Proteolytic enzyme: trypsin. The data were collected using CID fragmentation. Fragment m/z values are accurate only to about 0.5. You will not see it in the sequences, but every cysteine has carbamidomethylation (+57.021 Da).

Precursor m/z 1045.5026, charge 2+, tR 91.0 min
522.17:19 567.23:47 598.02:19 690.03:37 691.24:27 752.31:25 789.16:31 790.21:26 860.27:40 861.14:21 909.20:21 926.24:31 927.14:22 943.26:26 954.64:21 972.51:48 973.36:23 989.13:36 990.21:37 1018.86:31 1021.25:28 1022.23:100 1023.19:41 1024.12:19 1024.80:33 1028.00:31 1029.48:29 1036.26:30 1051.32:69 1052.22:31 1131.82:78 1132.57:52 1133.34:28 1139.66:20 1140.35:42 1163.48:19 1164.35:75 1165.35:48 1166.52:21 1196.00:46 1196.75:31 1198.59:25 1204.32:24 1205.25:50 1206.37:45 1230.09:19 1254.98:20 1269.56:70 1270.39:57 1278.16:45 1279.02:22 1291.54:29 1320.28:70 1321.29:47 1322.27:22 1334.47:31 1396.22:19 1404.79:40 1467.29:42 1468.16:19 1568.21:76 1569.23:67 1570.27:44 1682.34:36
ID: GFGFITFDSEEAVDDLLSK, almost certain, 99%
Precursor mass error: +0.7 ppm
Cleavages seen: 9 of 18
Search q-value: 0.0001
Residues the ladder does not order: G1-F2, G3-I5, S9-E10, D14-K19
Peaks accounted for:
* 690.03 = y6+
* 789.16 = y7+
* 860.27 = y8+
* 989.13 = y9+
* 1205.25 = y11+
* 1320.28 = y12+
* 1467.29 = y13+
* 943.26 = y17++
* 522.17 = b5+
* 1230.09 = b11+
* 1036.26 = parent-H2O++
* 861.14 = y8+ iso1
* 1206.37 = y11+ iso1
* 1321.29 = y12+ iso1
* 1468.16 = y13+ iso1